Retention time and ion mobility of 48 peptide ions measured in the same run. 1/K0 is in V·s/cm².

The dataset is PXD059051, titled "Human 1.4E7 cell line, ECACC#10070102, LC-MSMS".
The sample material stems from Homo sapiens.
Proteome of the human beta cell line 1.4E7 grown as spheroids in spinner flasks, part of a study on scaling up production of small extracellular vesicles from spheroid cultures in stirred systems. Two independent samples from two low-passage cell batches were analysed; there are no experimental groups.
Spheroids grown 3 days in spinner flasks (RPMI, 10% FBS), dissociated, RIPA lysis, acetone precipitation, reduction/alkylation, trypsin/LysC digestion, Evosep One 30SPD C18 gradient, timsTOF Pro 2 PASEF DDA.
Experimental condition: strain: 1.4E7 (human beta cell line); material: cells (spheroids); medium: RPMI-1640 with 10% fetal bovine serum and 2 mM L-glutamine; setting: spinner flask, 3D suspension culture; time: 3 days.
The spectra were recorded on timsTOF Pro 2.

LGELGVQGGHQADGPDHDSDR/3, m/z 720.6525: 10.6 min, 1/K0 0.948
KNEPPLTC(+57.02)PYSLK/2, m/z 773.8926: 18.2 min, 1/K0 1.015
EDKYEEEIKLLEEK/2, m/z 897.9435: 27.4 min, 1/K0 1.160
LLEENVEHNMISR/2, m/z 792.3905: 19.4 min, 1/K0 1.101
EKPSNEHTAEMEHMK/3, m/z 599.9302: 5.7 min, 1/K0 0.852
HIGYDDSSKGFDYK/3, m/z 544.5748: 13.9 min, 1/K0 0.840
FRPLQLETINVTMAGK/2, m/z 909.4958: 32.2 min, 1/K0 1.140
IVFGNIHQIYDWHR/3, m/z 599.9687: 30.5 min, 1/K0 0.858
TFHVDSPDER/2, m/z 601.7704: 11.0 min, 1/K0 0.912
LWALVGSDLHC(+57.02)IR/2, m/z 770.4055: 32.3 min, 1/K0 1.089
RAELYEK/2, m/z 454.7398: 6.1 min, 1/K0 0.812
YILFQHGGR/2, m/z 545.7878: 17.4 min, 1/K0 0.869
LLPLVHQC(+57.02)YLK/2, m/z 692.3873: 25.9 min, 1/K0 1.022
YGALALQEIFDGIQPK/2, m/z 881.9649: 42.1 min, 1/K0 1.132
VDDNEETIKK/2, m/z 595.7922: 5.7 min, 1/K0 0.878
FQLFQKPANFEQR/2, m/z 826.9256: 27.2 min, 1/K0 1.070
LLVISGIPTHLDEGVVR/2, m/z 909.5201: 34.5 min, 1/K0 1.180
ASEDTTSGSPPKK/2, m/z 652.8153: 4.2 min, 1/K0 0.931
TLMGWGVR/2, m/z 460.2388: 26.9 min, 1/K0 0.780
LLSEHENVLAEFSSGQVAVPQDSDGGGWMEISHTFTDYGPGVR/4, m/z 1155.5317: 40.4 min, 1/K0 1.015
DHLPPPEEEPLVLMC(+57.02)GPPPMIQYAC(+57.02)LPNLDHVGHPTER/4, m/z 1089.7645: 39.5 min, 1/K0 1.153
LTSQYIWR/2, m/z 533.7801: 23.6 min, 1/K0 0.836
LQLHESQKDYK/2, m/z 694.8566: 7.2 min, 1/K0 1.004
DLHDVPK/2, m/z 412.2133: 7.8 min, 1/K0 0.777
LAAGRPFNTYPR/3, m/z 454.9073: 15.1 min, 1/K0 0.766
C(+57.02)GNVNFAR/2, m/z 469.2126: 10.3 min, 1/K0 0.795
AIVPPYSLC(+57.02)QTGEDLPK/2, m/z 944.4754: 31.2 min, 1/K0 1.213
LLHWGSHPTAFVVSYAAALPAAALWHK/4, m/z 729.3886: 38.6 min, 1/K0 1.054
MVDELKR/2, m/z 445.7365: 8.2 min, 1/K0 0.783
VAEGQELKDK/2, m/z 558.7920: 5.6 min, 1/K0 0.893
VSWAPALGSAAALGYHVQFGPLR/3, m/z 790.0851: 39.3 min, 1/K0 1.084
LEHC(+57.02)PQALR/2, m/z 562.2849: 8.0 min, 1/K0 0.880
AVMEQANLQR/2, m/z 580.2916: 12.0 min, 1/K0 0.858
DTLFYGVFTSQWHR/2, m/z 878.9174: 38.0 min, 1/K0 1.156
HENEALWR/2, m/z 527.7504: 12.3 min, 1/K0 0.845
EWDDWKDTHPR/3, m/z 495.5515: 15.5 min, 1/K0 0.760
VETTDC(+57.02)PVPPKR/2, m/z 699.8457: 7.9 min, 1/K0 0.959
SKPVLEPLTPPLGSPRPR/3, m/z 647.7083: 22.9 min, 1/K0 0.926
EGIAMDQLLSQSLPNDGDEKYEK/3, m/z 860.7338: 33.5 min, 1/K0 0.948
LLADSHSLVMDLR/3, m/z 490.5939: 29.5 min, 1/K0 0.759
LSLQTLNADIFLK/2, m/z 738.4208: 40.1 min, 1/K0 1.018
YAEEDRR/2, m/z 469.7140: 4.2 min, 1/K0 0.777
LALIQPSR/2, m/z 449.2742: 19.5 min, 1/K0 0.805
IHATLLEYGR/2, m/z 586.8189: 19.6 min, 1/K0 0.912
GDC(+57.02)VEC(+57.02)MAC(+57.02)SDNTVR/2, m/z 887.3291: 14.7 min, 1/K0 1.063
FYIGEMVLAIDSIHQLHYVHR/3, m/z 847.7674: 40.0 min, 1/K0 1.086
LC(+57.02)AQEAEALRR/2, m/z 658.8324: 12.4 min, 1/K0 0.972
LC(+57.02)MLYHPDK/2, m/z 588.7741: 16.6 min, 1/K0 0.898